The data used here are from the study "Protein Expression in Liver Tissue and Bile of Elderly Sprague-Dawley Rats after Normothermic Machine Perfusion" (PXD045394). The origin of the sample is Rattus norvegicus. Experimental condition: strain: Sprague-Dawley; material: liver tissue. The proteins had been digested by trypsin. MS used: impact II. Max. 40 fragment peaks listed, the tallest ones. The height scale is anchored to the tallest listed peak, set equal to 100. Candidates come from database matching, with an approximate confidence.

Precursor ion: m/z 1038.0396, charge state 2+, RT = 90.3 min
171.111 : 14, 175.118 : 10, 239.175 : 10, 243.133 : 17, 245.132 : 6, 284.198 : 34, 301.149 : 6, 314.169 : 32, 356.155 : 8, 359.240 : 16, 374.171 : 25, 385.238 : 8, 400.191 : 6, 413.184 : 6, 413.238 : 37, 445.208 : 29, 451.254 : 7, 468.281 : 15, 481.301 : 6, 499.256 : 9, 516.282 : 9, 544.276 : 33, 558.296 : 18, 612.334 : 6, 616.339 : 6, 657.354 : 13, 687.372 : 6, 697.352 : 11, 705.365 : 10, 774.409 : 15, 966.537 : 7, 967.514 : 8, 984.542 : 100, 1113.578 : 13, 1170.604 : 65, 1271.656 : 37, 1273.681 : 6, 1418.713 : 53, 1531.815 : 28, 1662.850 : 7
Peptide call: VALEMLFTGEPISAQEALR (confident)
Mods: none
Molecular formula: C92H151N23O29S
Theoretical neutral mass: 2074.0769 Da
Error: -5.9 ppm
Explained intensity: 82%
Identified fragments:
171.11  b2+
175.12  y1+
243.13  internal LE
245.13  internal ML
284.20  b3+
314.17  internal ALE
359.24  y3+
374.17  internal LEM
413.24  b4+
445.21  internal ALEM
516.28  a5+
544.28  b5+
616.34  y5+
657.35  b6+
687.37  y6+
774.41  y7+
966.54  y9-H2O+
967.51  y9-NH3+
984.54  y9+
1113.58  y10+
1170.60  y11+
1271.66  y12+
1418.71  y13+
1531.82  y14+
1662.85  y15+